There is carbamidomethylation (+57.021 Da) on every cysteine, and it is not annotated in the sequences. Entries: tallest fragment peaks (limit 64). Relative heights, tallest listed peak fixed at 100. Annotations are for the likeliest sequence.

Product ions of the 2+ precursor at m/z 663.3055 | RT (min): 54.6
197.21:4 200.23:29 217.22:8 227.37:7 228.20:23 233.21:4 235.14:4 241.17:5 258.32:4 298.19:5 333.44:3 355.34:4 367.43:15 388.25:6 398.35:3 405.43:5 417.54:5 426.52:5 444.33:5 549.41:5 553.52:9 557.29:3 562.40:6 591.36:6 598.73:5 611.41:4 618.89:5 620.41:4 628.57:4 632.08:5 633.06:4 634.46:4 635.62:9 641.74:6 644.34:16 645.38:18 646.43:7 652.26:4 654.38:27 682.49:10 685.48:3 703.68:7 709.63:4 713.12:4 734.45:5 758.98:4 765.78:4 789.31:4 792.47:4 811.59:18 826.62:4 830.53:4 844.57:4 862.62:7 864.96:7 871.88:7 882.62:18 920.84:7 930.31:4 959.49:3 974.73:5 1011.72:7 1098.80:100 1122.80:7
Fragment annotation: nothing assigned
Suggested sequence: unknown
Observed mass: 1324.596 Da

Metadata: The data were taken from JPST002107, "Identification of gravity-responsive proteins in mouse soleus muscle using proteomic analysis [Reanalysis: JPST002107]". Taxonomy: Mus musculus. Protease: trypsin. Precursors were fragmented using CID; instrument: LTQ Orbitrap Elite. Fragments were measured at unit resolution, so match them within 0.5 m/z.